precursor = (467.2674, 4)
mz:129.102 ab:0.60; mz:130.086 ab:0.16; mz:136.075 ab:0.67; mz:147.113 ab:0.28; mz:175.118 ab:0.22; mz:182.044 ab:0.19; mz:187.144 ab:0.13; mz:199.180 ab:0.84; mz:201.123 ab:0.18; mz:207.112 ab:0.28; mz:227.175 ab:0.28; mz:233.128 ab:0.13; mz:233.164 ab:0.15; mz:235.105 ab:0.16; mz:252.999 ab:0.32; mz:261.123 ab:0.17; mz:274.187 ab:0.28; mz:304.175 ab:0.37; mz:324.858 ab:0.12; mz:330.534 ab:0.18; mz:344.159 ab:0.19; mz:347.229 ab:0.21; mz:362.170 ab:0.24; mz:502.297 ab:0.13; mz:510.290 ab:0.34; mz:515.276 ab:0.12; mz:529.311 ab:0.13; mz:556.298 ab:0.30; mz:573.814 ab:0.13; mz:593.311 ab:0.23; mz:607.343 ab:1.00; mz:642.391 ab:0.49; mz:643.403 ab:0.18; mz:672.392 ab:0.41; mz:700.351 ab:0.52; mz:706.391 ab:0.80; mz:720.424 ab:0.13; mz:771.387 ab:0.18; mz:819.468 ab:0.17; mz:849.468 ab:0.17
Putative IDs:
1. KAPHKENLVELPYTVK [90%]
Modified residues: none; Theoretical neutral mass: 1865.0411 Da; Precursor mass error: -0.3 ppm; Intensity explained: 38%; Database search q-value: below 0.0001; Species: Saccharomyces cerevisiae; Order not shown by the fragments: K1-V9, T14-V15
Annotated peaks: 147.11 y1+ | 347.23 y3+ | 510.29 y4+ | 607.34 y5+ | 304.18 y5++ | 720.42 y6+ | 849.47 y7+ | 573.81 b10++ | 129.10 y1-H2O+ | 130.09 y1-NH3+ | 344.16 int(PYT-H2O) | 362.17 int(PYT) | 136.08 Y immonium

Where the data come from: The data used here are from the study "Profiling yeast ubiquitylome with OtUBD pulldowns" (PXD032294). This one is from Saccharomyces cerevisiae. The sample: material: whole cell lysate, affinity pulldown eluate; medium: YPD; time: mid-exponential phase. The protein sample was treated with trypsin for digestion. Data were collected on Q Exactive.